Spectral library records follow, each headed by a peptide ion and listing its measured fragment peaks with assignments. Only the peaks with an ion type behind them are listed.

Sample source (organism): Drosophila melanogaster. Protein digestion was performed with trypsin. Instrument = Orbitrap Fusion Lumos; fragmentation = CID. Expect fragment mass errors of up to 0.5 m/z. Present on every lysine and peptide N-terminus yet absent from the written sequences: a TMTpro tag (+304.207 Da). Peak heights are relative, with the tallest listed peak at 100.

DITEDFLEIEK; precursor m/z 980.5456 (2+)
420.3|28.3 <b1>
451.4|59.6 <y1>
533.4|13.6 <b2>
580.4|32.8 <y2>
617.4|12.8 <b3-NH3>
634.4|15.8 <b3>
693.5|41.1 <y3>
763.5|18.3 <b4>
822.5|38.1 <y4>
860.5|17.0 <b5-H2O>
878.5|100.0 <b5>
879.5|16.4 <b5 isotope>
935.5|32.2 <y5>
936.4|15.5 <y5 isotope>
971.7|26.7 <parent-H2O++>
1025.5|31.6 <b6>
1082.7|69.3 <y6>
1138.6|35.4 <b7>
1267.7|67.7 <b8>
1268.7|15.0 <b8 isotope>
1326.7|14.5 <y8>
1380.7|45.4 <b9>
1427.7|24.8 <y9>
1509.8|41.6 <b10>
1540.9|35.3 <y10>
Estimated confidence: high, 99%

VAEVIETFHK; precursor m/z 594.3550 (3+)
294.8|52.4 <y2++>
368.3|17.0 <y3++>
404.3|6.8 <b1>
408.8|24.8 <b5++>
418.9|25.6 <y4++>
451.4|100.0 <y1>
452.3|13.3 <y1 isotope>
473.4|11.7 <b6++>
483.4|16.2 <y5++>
515.0|34.4 <b7-H2O++>
539.9|7.2 <y6++>
570.4|10.7 <y2-H2O>
576.3|8.2 <a3>
604.4|21.7 <b3>
605.4|4.6 <b3 isotope>
666.0|38.9 <b9++>
689.6|7.9 <y9++>
703.4|68.9 <b4>
704.4|16.0 <b4 isotope>
735.5|22.1 <y3>
736.4|5.1 <y3 isotope>
816.5|29.8 <b5>
817.5|7.5 <b5 isotope>
836.5|12.4 <y4>
837.5|3.8 <y4 isotope>
945.6|24.7 <b6>
946.6|8.0 <b6 isotope>
965.5|6.7 <y5>
1028.6|18.6 <b7-H2O>
1029.6|6.7 <b7-H2O isotope>
1046.6|14.2 <b7>
1047.6|5.1 <b7 isotope>
1078.6|3.1 <y6>
1175.7|19.0 <b8-H2O>
1176.7|8.4 <b8-H2O isotope>
1193.7|6.5 <b8>
1194.7|2.6 <b8 isotope>
Estimated confidence: high, 99%

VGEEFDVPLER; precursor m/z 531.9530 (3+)
257.7|8.3 <y4++>
304.2|2.3 <y2>
404.3|7.5 <b1>
417.3|3.6 <y3>
433.8|14.9 <b5++>
438.4|13.5 <y7++>
443.3|4.1 <b2-H2O>
461.3|3.5 <b2>
491.4|21.2 <b6++>
496.4|10.8 <y4-H2O>
497.2|4.2 <y4-H2O isotope>
514.3|100.0 <y4>
515.4|24.1 <y4 isotope>
526.1|16.5 <parent-H2O+++>
540.9|36.4 <b7++>
590.4|9.1 <b3>
613.4|12.1 <y5>
614.3|3.6 <y5 isotope>
719.4|29.7 <b4>
720.4|6.3 <b4 isotope>
728.5|16.1 <y6>
729.4|5.2 <y6 isotope>
875.5|3.2 <y7>
981.5|18.0 <b6>
982.5|5.6 <b6 isotope>
1080.5|6.0 <b7>
Estimated confidence: high, 99%

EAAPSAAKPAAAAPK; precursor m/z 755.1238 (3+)
451.3|11.5 <y1>
505.4|6.0 <b2>
548.5|37.6 <y2>
549.4|14.3 <y2 isotope>
576.4|10.2 <b3>
577.4|4.4 <b3 isotope>
619.5|15.5 <y3>
620.5|7.6 <y3 isotope>
668.1|100.0 <b8++>
681.6|12.3 <y8++>
690.5|11.3 <y4>
749.3|8.3 <parent-H2O+++>
761.5|3.8 <y5>
787.7|19.4 <b11++>
803.4|8.4 <a6>
823.2|20.9 <b12++>
844.8|27.9 <y12++>
858.7|51.4 <b13++>
880.4|9.2 <y13++>
902.5|5.8 <b7>
915.9|8.6 <y14++>
929.6|34.1 <y7>
930.6|17.2 <y7 isotope>
Estimated confidence: high, 99%